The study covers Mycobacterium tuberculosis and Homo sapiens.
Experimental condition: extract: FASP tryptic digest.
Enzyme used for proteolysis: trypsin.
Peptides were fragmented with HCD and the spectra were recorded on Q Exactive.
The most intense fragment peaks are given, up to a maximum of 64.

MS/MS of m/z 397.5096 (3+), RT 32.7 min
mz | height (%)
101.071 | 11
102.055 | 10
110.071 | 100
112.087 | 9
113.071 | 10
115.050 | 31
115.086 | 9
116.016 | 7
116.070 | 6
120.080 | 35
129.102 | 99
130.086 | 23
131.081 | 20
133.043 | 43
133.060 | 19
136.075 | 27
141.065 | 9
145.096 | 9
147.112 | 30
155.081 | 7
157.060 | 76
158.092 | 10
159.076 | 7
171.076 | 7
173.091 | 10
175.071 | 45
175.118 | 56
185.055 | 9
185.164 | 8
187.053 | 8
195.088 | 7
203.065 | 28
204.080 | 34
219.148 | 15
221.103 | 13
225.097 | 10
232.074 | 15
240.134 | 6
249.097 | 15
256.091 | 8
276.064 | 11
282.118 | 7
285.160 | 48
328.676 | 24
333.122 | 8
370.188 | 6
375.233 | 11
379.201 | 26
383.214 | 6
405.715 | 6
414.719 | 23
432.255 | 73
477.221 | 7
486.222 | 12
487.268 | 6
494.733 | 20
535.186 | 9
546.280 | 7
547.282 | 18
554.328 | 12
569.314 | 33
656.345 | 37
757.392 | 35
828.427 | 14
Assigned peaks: 175.118 y1 | 375.233 y3 | 432.255 y4 | 569.314 y5 | 285.160 y5^2+ | 656.345 y6 | 328.676 y6^2+ | 757.392 y7 | 379.201 y7^2+ | 828.427 y8 | 414.719 y8^2+ | 494.733 y9^2+ | 203.065 b2 | 158.092 y1-NH3 | 405.715 y8-H2O^2+ | 486.222 y9-NH3^2+ | 185.055 b2-H2O | 175.071 a2 | 145.096 int AT-CO | 155.081 int AT-H2O | 173.091 int AT | 195.088 int HG | 204.080 int C[Carbamidomethyl]A-CO | 225.097 int SH | 232.074 int C[Carbamidomethyl]A | 276.064 int DC[Carbamidomethyl] | 282.118 int SHG | 333.122 int C[Carbamidomethyl]AT | 110.071 immonium H | 112.087 immonium R-NH3 | 133.043 immonium C(cam)
Possible peptides:
1) SDC[Carbamidomethyl]ATSHGSLR | 0.99
Error: -6.4 ppm; Explained intensity: 58%; Bonds covered: 8 of 10; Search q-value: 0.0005